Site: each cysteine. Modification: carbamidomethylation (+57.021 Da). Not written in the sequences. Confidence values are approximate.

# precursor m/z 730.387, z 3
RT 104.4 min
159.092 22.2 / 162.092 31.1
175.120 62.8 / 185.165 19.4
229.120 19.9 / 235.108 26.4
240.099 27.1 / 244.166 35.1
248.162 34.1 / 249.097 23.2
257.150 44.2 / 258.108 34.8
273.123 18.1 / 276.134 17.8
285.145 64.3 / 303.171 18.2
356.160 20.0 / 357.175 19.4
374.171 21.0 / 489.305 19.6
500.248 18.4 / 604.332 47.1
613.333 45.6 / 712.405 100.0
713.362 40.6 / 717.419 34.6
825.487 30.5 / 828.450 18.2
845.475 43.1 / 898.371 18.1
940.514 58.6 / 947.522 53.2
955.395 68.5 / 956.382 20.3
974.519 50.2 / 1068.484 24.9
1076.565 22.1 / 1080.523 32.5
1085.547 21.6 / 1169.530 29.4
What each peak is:
| m/z | ion |
|---|---|
| 712.405 | b6 |
| 940.514 | b8 |
| 974.519 | y8 |
| 604.332 | y5 |
| 613.333 | b5 |
| 845.475 | y7 |
| 717.419 | y6 |
| 248.162 | y2 |
| 825.487 | b7 |
| 1085.547 | y9-NH3 |
| 489.305 | y4 |
| 500.248 | b4 |
| 828.450 | y7-NH3 |
Candidate: KNQEIVIDFQEQIDQLTK 0.99
Chemical formula: C96H157N25O33
Explained intensity: 38%
Bond coverage: 11 of 17
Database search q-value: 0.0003
Protein: Paramyosin (100174848, B3VTP0)

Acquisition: Sample species: Bombyx mori. Experimental condition: material: whole animal; time: pupa, day 3 post-pupation; stage: pupa. Digestion enzyme: trypsin. Spectra were acquired by HCD fragmentation; the instrument was Orbitrap Exploris 480.